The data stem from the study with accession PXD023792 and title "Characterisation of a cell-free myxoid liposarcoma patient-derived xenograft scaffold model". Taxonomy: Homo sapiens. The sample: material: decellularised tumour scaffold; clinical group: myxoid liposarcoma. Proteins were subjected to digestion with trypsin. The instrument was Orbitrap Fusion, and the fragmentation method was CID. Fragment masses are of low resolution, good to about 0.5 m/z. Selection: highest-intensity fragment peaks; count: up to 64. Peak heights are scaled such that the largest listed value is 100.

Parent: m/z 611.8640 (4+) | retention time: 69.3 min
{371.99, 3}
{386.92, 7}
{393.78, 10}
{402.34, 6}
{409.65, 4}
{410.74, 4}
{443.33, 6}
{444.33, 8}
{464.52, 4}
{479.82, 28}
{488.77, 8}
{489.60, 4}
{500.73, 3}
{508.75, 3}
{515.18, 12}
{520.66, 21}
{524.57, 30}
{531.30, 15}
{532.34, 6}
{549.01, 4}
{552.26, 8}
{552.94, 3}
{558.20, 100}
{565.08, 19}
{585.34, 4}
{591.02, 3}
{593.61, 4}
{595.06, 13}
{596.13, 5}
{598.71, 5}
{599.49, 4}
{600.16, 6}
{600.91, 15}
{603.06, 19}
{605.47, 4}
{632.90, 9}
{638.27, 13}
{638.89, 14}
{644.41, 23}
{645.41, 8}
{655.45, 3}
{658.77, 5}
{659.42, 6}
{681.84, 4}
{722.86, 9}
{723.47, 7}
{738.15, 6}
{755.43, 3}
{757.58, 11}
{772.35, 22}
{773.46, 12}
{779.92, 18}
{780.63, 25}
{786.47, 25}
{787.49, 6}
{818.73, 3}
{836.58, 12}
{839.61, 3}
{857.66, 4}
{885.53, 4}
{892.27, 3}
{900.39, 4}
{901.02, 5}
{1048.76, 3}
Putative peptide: (+229.16)-LDK(+229.16)LTVTSQNLQLENLR isolated at M+1
Match probability: 99%
Mods: a TMT 6/10/11-plex tag on the N-terminus and a TMT 6/10/11-plex tag on K3
Calculated monoisotopic mass: 2442.4212 Da
Intensity explained: 23%
Backbone bonds with an ion: 7 of 16
Source protein: HLA class II histocompatibility antigen gamma chain (CD74, P04233)
Location: 78-94
Order not shown by the fragments: L1-V6, T7-Q9, N15-R17
Peak identities: 402.34 = y3, 531.30 = y4, 532.34 = y4 iso1, 565.08 = b6++, 644.41 = y5, 645.41 = y5 iso1, 722.86 = b9++, 772.35 = y6, 773.46 = y6 iso1, 779.92 = b10++, 836.58 = b11++, 885.53 = y7